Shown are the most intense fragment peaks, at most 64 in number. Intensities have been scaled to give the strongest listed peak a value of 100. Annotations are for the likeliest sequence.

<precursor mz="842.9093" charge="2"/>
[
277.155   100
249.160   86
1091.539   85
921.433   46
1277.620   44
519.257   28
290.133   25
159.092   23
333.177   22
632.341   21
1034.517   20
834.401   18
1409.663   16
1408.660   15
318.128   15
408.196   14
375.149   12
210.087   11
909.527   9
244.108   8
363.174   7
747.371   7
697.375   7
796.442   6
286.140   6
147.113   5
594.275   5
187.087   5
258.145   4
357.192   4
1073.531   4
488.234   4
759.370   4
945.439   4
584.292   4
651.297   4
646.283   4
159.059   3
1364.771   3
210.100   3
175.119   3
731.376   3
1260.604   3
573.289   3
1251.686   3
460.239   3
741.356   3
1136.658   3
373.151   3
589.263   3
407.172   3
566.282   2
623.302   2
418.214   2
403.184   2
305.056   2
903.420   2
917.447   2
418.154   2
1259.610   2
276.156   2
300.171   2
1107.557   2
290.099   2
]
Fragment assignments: y1+ at 147.113, y2+ at 276.156, y3+ at 333.177, y4+ at 519.257, y5+ at 632.341, y6+ at 747.371, y7+ at 834.401, y8+ at 921.433, y9+ at 1034.517, y10+ at 1091.539, y11+ at 1277.620, y12+ at 1408.660, b2+ at 277.155, b3+ at 408.196, b4+ at 594.275, b5+ at 651.297, b12+ at 1409.663, y2-H2O+ at 258.145, y8-H2O+ at 903.420, y10-H2O+ at 1073.531, y11-H2O+ at 1259.610, a2+ at 249.160, a4+ at 566.282, a5+ at 623.302, internal-WG at 244.108, internal-SSD at 290.099, internal-MW-CO at 290.133, internal-LW at 300.171, internal-MW at 318.128, internal-WGL at 357.192, internal-WGE at 373.151, internal-MWG at 375.149, internal-LSSD at 403.184, internal-LMWG at 488.234, immonium W at 159.092, y11-H2O+ 13C at 1260.604
Ranked matches: {"YLMWGLSSDLWGEK": "confident, 99%"}
PTMs: none | Chemical formula: C79H113N17O22S | Calculated monoisotopic mass: 1683.7967 Da | Precursor mass error: +4.4 ppm | Cleavages seen: 12 of 13 | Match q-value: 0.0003 | Observed mass: 1683.804 Da | Residues the ladder does not order: Y1-L2

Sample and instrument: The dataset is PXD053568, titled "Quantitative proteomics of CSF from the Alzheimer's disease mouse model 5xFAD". Organism(s): Mus musculus. 5 µL CSF digested with LysC/trypsin in ammonium bicarbonate with deoxycholate, reduced and alkylated, STAGE-tip C18 desalting; EASY-nLC 1000, 120 min gradient, Q Exactive HF, DDA and DIA; label-free quantification. The sample: material: cerebrospinal fluid. The peptides result from digestion with trypsin. How were the spectra acquired? On Q Exactive HF, using HCD.